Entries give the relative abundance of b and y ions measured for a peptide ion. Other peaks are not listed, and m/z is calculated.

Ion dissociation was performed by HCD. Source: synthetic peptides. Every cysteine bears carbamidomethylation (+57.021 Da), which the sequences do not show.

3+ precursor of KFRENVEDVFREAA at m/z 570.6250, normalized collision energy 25
161.092 / 80 "y(2)"
281.161 / 30 "b(4)^2"
290.135 / 10 "y(3)"
297.156 / 30 "y(5)^2"
338.182 / 90 "b(5)^2"
346.690 / 60 "y(6)^2"
387.716 / 370 "b(6)^2"
404.203 / 20 "y(7)^2"
446.236 / 180 "y(4)"
452.238 / 669 "b(7)^2"
468.725 / 10 "y(8)^2"
509.751 / 679 "b(8)^2"
559.285 / 659 "b(9)^2"
561.314 / 30 "b(4)"
593.304 / 999 "y(5)"
632.820 / 30 "b(10)^2"
675.357 / 90 "b(5)"
692.373 / 450 "y(6)"
710.870 / 20 "b(11)^2"
717.852 / 70 "y(12)^2"
774.426 / 90 "b(6)"
791.386 / 509 "y(13)^2"
807.400 / 819 "y(7)"
810.910 / 60 "b(13)^2"
903.468 / 40 "b(7)"
936.442 / 310 "y(8)"
1018.495 / 50 "b(8)"

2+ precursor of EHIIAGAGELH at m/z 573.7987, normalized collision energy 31
156.077 / 999 "y(1)"
267.109 / 949 "b(2)"
269.161 / 230 "y(2)"
380.193 / 769 "b(3)"
455.225 / 80 "y(4)"
493.277 / 100 "b(4)"
509.277 / 140 "y(10)^2"
526.262 / 80 "y(5)"
564.314 / 80 "b(5)"
583.283 / 360 "y(6)"
654.321 / 470 "y(7)"
749.394 / 60 "b(8)"
767.405 / 579 "y(8)"
878.437 / 100 "b(9)"
880.489 / 430 "y(9)"
991.521 / 70 "b(10)"

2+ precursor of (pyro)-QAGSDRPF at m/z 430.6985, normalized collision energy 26
183.076 / 440 "b(2)"
240.098 / 40 "b(3)"
263.139 / 370 "y(2)"
299.633 / 40 "b(6)^2"
311.153 / 210 "y(5)^2"
327.130 / 100 "b(4)"
339.664 / 110 "y(6)^2"
419.240 / 300 "y(3)"
534.267 / 999 "y(4)"
598.258 / 400 "b(6)"
621.299 / 400 "y(5)"
678.321 / 420 "y(6)"
749.358 / 60 "y(7)"

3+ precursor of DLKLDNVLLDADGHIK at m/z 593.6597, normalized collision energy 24
147.113 / 110 "y(1)"
229.118 / 100 "b(2)"
260.197 / 160 "y(2)"
320.674 / 30 "y(6)^2"
350.187 / 40 "b(6)^2"
378.188 / 70 "y(7)^2"
397.256 / 10 "y(3)"
399.721 / 150 "b(7)^2"
434.730 / 230 "y(8)^2"
454.277 / 90 "y(4)"
456.263 / 170 "b(8)^2"
470.297 / 20 "b(4)"
491.272 / 140 "y(9)^2"
512.805 / 30 "b(9)^2"
569.304 / 140 "y(5)"
570.319 / 160 "b(10)^2"
585.324 / 40 "b(5)"
597.828 / 10 "y(11)^2"
640.341 / 260 "y(6)"
655.341 / 30 "y(12)^2"
699.367 / 410 "b(6)"
711.883 / 70 "y(13)^2"
755.368 / 999 "y(7)"
760.391 / 290 "b(14)^2"
775.930 / 80 "y(14)^2"
798.436 / 979 "b(7)"
816.933 / 50 "b(15)^2"
868.452 / 939 "y(8)"
911.520 / 380 "b(8)"
981.536 / 200 "y(9)"
1024.604 / 10 "b(9)"
1139.631 / 10 "b(10)"